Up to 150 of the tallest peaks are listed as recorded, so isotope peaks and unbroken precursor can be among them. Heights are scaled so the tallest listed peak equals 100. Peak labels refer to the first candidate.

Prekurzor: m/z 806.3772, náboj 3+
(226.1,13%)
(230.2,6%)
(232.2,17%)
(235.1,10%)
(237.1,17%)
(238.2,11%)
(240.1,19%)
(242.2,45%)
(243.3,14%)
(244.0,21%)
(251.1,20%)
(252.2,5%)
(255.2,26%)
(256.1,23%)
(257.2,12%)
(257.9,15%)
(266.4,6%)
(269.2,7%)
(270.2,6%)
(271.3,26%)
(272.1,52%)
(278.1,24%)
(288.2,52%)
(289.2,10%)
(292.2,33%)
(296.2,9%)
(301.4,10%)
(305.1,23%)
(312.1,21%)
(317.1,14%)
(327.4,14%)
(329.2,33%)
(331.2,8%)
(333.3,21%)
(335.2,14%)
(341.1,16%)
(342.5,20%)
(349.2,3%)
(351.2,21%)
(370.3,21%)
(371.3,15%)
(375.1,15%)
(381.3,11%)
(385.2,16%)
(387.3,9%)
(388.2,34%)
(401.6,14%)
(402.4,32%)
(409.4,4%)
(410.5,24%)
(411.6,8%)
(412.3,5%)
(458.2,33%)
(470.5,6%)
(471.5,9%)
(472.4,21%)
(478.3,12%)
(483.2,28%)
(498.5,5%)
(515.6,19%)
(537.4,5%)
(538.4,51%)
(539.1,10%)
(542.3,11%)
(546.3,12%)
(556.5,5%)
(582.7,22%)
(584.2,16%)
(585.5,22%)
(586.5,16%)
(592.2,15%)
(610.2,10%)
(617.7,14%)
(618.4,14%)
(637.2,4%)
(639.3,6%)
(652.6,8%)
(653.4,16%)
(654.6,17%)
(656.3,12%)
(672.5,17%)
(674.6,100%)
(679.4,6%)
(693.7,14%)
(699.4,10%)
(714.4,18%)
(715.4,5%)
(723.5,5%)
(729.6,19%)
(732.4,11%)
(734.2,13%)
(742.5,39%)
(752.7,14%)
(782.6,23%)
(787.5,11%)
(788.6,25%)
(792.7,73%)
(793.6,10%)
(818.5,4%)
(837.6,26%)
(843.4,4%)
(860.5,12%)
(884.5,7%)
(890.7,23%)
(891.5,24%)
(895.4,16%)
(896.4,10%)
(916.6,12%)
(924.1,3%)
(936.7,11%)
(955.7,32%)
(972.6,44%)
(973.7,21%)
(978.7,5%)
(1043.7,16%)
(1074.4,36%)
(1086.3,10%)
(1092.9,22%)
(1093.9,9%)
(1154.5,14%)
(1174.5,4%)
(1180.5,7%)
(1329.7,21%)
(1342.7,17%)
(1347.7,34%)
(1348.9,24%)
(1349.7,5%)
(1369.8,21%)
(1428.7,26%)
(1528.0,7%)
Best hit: none found

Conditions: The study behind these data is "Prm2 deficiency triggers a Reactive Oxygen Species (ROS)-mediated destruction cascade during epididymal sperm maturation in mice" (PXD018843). The sample comes from Mus musculus. The proteins underwent trypsin digestion. Instrument = LTQ Orbitrap Elite; fragmentation = CID. Fragments were measured at unit resolution, so match them within 0.5 m/z.